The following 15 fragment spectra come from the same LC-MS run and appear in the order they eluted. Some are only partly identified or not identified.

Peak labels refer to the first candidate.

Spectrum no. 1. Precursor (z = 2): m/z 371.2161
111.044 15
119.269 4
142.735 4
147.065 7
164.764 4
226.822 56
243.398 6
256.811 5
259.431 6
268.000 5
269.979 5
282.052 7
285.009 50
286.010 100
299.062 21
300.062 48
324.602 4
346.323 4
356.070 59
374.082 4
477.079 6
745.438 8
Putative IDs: unassigned

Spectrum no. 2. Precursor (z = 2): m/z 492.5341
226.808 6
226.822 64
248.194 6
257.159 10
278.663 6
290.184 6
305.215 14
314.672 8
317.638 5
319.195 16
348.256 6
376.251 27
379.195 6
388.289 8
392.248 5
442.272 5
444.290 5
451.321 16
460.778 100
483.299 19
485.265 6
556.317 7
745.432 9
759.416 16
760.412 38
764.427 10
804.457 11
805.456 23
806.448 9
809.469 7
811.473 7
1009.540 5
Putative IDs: none found

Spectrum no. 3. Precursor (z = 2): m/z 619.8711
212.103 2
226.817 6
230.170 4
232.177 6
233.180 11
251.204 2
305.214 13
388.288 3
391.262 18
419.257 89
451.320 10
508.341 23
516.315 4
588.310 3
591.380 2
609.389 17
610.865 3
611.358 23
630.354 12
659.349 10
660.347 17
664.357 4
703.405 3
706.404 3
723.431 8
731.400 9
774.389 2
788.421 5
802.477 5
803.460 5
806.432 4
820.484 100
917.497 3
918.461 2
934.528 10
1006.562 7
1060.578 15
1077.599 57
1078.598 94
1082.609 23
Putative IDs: unknown

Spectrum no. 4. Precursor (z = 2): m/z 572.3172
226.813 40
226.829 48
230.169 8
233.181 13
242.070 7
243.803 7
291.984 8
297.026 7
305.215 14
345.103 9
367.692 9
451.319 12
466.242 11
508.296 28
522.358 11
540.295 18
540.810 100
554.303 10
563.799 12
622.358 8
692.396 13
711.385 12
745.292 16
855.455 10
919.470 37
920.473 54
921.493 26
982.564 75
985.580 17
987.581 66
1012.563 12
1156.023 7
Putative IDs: not identified

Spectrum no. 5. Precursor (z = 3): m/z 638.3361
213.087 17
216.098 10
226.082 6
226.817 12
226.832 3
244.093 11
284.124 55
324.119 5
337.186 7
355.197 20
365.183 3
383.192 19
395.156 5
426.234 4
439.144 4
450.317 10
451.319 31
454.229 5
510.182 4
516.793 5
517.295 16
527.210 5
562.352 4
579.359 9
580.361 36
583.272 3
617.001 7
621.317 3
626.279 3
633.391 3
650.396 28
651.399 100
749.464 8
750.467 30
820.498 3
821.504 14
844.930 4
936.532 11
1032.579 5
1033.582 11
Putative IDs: unidentified

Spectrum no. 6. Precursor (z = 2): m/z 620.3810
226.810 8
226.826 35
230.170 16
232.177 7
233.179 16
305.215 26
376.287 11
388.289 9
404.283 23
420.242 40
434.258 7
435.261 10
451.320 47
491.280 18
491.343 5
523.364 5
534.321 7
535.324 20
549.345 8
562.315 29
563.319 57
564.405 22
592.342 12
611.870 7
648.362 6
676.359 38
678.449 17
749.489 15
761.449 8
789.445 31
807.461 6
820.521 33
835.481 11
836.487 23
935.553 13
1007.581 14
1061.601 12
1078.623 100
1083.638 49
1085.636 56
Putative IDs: not identified

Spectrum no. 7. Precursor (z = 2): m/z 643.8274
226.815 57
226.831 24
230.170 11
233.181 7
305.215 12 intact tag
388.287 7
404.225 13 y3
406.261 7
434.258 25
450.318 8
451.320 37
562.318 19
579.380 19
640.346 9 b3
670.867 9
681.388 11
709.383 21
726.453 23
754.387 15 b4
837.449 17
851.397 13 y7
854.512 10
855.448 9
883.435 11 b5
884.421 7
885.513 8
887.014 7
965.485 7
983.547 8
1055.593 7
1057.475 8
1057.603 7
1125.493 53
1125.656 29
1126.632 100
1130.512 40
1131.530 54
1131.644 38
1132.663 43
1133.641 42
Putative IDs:
1. (tmtpro)-MGFNETQR	possible, 60%

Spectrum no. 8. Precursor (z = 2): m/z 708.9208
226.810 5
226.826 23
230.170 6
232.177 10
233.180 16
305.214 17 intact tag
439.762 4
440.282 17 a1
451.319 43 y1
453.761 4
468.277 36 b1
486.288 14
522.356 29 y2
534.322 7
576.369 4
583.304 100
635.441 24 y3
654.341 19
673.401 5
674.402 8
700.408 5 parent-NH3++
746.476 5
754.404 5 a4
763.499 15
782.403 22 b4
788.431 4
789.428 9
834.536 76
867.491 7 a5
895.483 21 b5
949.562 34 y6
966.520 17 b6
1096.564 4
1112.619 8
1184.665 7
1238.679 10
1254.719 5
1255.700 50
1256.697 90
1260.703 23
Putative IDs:
1. (tmtpro)-YENALAK(tmtpro)	unlikely, 35%

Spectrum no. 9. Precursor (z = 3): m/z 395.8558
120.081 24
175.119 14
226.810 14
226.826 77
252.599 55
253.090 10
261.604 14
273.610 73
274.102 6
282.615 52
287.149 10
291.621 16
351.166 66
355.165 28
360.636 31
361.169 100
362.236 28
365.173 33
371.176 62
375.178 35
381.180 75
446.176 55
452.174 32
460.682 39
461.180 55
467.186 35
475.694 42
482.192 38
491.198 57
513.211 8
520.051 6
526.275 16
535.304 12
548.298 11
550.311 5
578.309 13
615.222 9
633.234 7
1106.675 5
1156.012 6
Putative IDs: unknown

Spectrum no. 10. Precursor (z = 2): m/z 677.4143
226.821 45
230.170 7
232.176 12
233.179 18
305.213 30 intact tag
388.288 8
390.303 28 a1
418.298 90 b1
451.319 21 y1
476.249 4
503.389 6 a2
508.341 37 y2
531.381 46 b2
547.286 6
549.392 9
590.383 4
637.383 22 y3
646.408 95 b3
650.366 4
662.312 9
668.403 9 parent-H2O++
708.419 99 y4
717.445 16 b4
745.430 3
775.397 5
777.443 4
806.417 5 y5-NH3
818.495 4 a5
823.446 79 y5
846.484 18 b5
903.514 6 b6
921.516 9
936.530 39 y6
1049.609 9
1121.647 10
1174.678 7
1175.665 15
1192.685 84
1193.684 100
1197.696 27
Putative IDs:
1. (tmtpro)-IIDAEGK(tmtpro)	possible, 60%
2. (tmtpro)-IIADEGK(tmtpro)	unlikely, 15%

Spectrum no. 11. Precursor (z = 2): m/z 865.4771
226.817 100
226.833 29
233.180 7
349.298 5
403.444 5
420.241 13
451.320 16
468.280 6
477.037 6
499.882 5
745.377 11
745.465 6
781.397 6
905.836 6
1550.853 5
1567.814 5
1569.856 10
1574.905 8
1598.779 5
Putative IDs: no confident match

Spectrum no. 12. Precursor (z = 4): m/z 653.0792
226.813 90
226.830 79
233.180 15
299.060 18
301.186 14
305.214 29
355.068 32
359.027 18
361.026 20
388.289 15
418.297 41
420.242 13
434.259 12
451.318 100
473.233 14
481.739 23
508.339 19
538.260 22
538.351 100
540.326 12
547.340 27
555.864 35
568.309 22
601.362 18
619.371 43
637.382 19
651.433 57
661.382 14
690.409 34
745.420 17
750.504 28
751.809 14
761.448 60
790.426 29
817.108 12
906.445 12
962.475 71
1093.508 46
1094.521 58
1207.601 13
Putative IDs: no peptide assigned

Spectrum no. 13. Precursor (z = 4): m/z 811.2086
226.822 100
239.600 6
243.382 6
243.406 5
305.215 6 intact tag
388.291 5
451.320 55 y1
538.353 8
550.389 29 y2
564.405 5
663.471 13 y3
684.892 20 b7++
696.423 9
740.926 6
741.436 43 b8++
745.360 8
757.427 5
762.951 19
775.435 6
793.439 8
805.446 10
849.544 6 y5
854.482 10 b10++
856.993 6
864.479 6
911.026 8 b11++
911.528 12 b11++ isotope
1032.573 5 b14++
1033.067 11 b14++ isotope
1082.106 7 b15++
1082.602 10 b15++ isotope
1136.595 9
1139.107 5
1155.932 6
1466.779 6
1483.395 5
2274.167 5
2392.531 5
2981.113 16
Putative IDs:
1. (tmtpro)-NMATDVK(tmtpro)LPELGEGVTEGELVK(tmtpro)	probable, 90%

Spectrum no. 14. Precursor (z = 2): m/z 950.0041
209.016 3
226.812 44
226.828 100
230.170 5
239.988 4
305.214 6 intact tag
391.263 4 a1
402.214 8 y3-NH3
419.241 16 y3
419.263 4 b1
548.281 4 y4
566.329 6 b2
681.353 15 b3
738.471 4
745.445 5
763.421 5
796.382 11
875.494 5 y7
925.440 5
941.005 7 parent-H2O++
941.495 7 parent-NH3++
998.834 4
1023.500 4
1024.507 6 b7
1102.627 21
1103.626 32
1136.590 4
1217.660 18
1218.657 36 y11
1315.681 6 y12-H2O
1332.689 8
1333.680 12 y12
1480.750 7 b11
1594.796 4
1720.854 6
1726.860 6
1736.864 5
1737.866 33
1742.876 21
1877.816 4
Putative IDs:
1. (tmtpro)-NFDNGATLTIEPFR	possible, 45%
2. (tmtpro)-NFNDGATLTIEPFR	unlikely, 15%

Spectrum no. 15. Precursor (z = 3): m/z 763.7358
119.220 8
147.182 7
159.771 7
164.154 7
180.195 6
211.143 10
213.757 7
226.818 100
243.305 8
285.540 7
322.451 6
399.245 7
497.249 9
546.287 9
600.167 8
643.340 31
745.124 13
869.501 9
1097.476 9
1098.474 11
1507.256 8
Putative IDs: no confident match

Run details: Origin (species): Bdellovibrio bacteriovorus HD100. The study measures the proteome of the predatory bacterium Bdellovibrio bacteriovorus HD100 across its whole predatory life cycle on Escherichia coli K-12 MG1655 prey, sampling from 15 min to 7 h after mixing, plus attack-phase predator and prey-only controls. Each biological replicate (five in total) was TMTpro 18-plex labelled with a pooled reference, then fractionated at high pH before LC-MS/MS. Sample conditions: strain: HD100 and K-12 MG1655; material: cell pellet; genotype: wild type; medium: Ca/HEPES buffer. The proteins were cleaved with trypsin. Instrument used: Orbitrap Fusion Lumos.